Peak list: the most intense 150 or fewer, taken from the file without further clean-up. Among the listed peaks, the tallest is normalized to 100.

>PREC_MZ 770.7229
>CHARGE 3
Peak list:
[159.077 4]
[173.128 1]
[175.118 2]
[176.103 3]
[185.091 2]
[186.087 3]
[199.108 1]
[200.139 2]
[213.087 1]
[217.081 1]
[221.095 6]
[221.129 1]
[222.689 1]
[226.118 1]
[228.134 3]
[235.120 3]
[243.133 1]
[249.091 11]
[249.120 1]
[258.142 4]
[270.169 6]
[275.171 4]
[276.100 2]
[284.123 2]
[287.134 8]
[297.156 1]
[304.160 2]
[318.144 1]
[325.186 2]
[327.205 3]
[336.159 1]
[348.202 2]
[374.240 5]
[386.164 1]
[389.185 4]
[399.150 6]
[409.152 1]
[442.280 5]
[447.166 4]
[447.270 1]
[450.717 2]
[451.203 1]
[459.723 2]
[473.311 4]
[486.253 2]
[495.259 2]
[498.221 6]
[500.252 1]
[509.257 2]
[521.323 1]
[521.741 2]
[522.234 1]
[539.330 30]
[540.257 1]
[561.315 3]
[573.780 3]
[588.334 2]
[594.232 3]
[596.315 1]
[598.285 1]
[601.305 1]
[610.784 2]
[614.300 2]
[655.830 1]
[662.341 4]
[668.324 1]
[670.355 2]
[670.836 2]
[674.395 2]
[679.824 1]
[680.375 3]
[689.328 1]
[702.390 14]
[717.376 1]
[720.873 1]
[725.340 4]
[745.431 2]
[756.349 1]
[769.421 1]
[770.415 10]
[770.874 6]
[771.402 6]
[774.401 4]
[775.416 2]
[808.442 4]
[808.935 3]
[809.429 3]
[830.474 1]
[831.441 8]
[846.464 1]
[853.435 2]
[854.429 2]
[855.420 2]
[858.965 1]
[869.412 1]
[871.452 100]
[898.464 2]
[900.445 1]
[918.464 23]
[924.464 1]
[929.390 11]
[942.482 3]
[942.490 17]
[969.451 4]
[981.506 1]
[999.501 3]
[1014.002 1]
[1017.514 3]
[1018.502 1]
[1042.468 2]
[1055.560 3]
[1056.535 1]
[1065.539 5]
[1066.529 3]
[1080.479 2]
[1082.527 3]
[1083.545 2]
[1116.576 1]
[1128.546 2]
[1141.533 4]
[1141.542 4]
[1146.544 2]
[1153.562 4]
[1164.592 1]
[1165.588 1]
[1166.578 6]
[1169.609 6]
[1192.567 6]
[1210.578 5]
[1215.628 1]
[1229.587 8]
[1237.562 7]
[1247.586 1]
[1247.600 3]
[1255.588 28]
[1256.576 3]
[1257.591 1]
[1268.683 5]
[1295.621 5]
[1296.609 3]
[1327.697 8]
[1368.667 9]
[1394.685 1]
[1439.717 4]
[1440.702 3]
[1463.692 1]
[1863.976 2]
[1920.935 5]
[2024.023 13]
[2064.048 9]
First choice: TGQC[Carbamidomethyl]FTPHIVNIAPGEDVVQK (confidence 0.99)
Mods: carbamidomethylation on C4; Chemical formula: C101H160N28O32S; Calculated monoisotopic mass: 2309.1474 Da; Explained intensity: 48%; Bond coverage: 18 of 20; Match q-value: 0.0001; Order taken from the database: T1-G2, P7-H8
Ions assigned:
275.171,y2
374.240,y3
473.311,y4
588.334,y5
717.376,y6
774.401,y7
871.452,y8
942.490,y9
1055.560,y10
1169.609,y11
1268.683,y12
808.442,y15++
858.965,y16++
1863.976,y17
2024.023,y18
159.077,b2
287.134,b3
447.166,b4
594.232,b5
929.390,b8
1042.468,b9
521.741,b9++
1141.542,b10
1255.588,b11
1368.667,b12
1439.717,b13
1018.502,b19++
1082.527,b20++
258.142,y2-NH3
853.435,y8-H2O
854.429,y8-NH3
1237.562,b11-H2O
186.087,internal GQ
199.108,internal TP
200.139,internal NI-CO
226.118,internal APG
228.134,internal NI
235.120,internal PH
284.123,internal PGE
327.205,internal IVN
348.202,internal PHI
399.150,internal PGED
409.152,internal C[Carbamidomethyl]FT
447.270,internal PHIV
498.221,internal PGEDV
561.315,internal PHIVN
674.395,internal PHIVNI

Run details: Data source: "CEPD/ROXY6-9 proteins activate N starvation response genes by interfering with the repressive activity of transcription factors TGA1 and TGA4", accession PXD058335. The material is from Arabidopsis thaliana. Roots labeled with 150 µM biotin for 1 h; streptavidin bead enrichment of biotinylated proteins, SDS-PAGE in-gel trypsin digest, C18 StageTip cleanup; nanoLC-MS/MS on Q Exactive HF, DDA top10 HCD. Sample conditions: strain: Col-0; material: root; treatment: biotin 150 µM, 1 h; extract: streptavidin pull-down of biotinylated proteins. Digestion was done with trypsin. Recorded on Q Exactive HF. Fragment m/z values are singly charged equivalents where a charge could be assigned, and as recorded otherwise.